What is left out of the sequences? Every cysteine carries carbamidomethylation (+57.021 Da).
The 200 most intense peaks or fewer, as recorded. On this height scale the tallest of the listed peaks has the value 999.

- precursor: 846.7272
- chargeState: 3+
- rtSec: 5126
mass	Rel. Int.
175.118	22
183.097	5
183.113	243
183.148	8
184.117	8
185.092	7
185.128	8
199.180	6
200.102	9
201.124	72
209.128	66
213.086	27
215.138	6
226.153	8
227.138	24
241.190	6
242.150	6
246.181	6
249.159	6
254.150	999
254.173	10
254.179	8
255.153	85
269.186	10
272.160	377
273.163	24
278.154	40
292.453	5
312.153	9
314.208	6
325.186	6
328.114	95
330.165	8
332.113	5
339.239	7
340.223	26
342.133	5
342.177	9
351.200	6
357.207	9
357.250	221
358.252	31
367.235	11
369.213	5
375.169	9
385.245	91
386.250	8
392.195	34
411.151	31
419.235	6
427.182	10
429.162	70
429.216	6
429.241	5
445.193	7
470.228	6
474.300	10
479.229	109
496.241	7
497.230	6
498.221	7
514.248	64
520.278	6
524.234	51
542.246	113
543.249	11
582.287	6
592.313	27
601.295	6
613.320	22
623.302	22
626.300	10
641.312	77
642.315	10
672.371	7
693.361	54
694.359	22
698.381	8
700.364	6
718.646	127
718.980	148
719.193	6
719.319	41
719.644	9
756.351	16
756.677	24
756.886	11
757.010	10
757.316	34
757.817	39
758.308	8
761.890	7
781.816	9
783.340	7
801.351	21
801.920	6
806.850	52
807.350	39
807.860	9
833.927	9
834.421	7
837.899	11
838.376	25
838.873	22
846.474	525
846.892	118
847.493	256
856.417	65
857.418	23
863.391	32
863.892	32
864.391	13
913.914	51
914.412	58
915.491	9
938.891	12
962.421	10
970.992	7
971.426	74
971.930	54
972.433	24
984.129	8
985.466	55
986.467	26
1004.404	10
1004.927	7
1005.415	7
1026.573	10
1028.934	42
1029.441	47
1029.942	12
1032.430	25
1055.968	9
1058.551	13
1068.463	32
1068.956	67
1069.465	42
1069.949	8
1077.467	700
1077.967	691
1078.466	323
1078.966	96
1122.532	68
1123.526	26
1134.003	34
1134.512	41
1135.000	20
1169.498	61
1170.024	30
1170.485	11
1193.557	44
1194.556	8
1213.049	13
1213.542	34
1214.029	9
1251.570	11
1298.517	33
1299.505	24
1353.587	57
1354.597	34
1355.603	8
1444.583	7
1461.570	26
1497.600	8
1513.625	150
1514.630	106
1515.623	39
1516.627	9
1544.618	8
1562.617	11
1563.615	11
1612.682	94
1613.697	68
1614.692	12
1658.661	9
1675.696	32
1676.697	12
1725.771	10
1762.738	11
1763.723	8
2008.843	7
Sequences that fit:
  LSALPDDTLVCCAHEYTLSNMK - 99%
PTMs: only the fixed ones; Molecular formula: C107H172N28O37S3; Precursor error: -0.1 ppm; Explained intensity: 72%; Bond coverage: 20 of 21; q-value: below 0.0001; Protein match: Hydroxyacylglutathione hydrolase (gloB, P0AC85); Residues: 152-173; Taxon: Escherichia coli
Marked peaks: 278.154 [y2], 392.195 [y3], 479.229 [y4], 592.313 [y5], 693.361 [y6], 856.417 [y7], 985.466 [y8], 1122.532 [y9], 1193.557 [y10], 1353.587 [y11], 1513.625 [y12], 757.316 [y12(2+)], 1612.682 [y13], 806.850 [y13(2+)], 1725.771 [y14], 863.391 [y14(2+)], 913.914 [y15(2+)], 971.426 [y16(2+)], 1028.934 [y17(2+)], 1077.467 [y18(2+)], 1134.003 [y19(2+)], 1213.049 [y21(2+)], 201.124 [b2], 272.160 [b3], 385.245 [b4], 375.169 [y3-17], 962.421 [y16-18(2+)], 1068.463 [y18-18(2+)], 1068.956 [y18-17(2+)], 183.113 [b2-18], 254.150 [b3-18], 367.235 [b4-18], 357.250 [a4], 185.092 [PD-28 internal], 185.128 [AL internal], 213.086 [PD internal], 215.138 [TL internal], 312.153 [DTL-18 internal], 314.208 [TLV internal], 328.114 [PDD internal], 330.165 [DTL internal], 369.213 [SALP internal], 429.162 [PDDT internal], 445.193 [DDTL internal], 542.246 [PDDTL internal], 641.312 [PDDTLV internal], 184.117 [b2-18 isotope], 255.153 [b3-18 isotope], 273.163 [b3 isotope], 358.252 [a4 isotope], 386.250 [b4 isotope], 543.249 [PDDTL internal isotope], 642.315 [PDDTLV internal isotope], 694.359 [y6 isotope], 757.817 [y12(2+) isotope], 807.350 [y13(2+) isotope], 857.418 [y7 isotope], 863.892 [y14(2+) isotope], 864.391 [y14(2+) 2nd isotope], 914.412 [y15(2+) isotope], 971.930 [y16(2+) isotope], 972.433 [y16(2+) 2nd isotope], 986.467 [y8 isotope], 1029.441 [y17(2+) isotope], 1029.942 [y17(2+) 2nd isotope], 1069.465 [y18-17(2+) isotope], 1077.967 [y18(2+) isotope], 1078.466 [y18(2+) 2nd isotope], 1078.966 [y18(2+) 3rd isotope], 1123.526 [y9 isotope], 1134.512 [y19(2+) isotope], 1194.556 [y10 isotope], 1213.542 [y21(2+) isotope], 1354.597 [y11 isotope], 1355.603 [y11 2nd isotope], 1514.630 [y12 isotope], 1515.623 [y12 2nd isotope], 1516.627 [y12 3rd isotope], 1613.697 [y13 isotope], 1614.692 [y13 2nd isotope]

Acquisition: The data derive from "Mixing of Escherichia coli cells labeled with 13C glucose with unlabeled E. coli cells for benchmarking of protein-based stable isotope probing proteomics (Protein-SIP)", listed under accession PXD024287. In terms of species, the sample is from Escherichia coli. Recorded for this sample: strain: K-12; material: cell pellet; medium: M9 minimal medium with glucose. The enzyme used for digestion was trypsin. The instrument in this experiment was Q Exactive Plus; ions were fragmented by HCD.